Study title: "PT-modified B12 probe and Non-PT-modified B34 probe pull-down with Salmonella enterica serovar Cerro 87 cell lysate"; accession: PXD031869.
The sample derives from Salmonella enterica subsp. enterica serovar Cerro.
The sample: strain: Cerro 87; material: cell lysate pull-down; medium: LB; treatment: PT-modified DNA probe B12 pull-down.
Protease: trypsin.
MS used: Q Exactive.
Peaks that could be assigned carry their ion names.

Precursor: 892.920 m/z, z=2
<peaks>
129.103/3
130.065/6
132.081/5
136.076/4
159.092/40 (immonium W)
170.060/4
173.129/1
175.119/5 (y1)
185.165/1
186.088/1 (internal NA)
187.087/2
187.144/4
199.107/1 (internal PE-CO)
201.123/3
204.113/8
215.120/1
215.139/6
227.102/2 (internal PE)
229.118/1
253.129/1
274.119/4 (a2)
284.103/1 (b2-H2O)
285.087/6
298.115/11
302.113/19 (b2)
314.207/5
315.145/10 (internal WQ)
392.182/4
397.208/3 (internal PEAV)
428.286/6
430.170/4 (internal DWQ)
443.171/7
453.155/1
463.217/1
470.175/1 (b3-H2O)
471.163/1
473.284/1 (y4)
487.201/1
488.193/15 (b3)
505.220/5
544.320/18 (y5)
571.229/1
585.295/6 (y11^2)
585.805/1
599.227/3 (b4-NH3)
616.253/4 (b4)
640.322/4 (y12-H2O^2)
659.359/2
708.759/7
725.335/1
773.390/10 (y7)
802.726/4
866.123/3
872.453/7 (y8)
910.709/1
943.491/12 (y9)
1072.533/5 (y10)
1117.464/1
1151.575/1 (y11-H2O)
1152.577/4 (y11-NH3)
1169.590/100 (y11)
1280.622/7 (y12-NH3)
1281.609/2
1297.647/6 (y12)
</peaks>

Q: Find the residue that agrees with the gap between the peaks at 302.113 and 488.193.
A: Here the gap is 186.080, a match for tryptophan (W) with its residue mass of 186.079.

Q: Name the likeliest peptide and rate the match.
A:
- WDWQPEAVNDALNAR | 0.99

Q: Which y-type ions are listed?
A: y1, y4, y5, y7, y8, y9, y10, y11 and y12.

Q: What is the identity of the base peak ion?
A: m/z 1169.590 is identified as y11, representing the last 11 residues (PEAVNDALNAR), charge 1+.